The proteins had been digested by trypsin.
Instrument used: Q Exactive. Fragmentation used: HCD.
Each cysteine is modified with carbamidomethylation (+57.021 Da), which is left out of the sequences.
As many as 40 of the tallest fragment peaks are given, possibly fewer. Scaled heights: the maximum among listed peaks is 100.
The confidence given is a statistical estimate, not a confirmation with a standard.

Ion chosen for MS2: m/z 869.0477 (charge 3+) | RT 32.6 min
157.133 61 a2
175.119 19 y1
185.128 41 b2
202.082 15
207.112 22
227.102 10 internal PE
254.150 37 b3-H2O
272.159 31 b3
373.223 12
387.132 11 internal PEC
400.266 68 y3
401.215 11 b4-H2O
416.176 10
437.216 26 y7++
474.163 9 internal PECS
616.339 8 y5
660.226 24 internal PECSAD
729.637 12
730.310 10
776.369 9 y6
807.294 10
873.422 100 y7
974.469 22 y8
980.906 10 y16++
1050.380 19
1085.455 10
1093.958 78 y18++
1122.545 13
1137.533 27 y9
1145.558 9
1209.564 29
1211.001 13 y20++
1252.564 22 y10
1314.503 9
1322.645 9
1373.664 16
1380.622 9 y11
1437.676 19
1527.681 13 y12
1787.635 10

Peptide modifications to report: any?
No, none to report.

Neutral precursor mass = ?
It is 2604.121 Da, since (m/z − 1.00728) × 3 gives that value.

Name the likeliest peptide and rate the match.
{"AISFPECSADFQDYTPCTDPKR": "very high"}

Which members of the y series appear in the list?
y1, y3, y5, y6, y7, y8, y9, y10, y11, y12, y16, y18 and y20.

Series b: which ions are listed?
b2 and b3.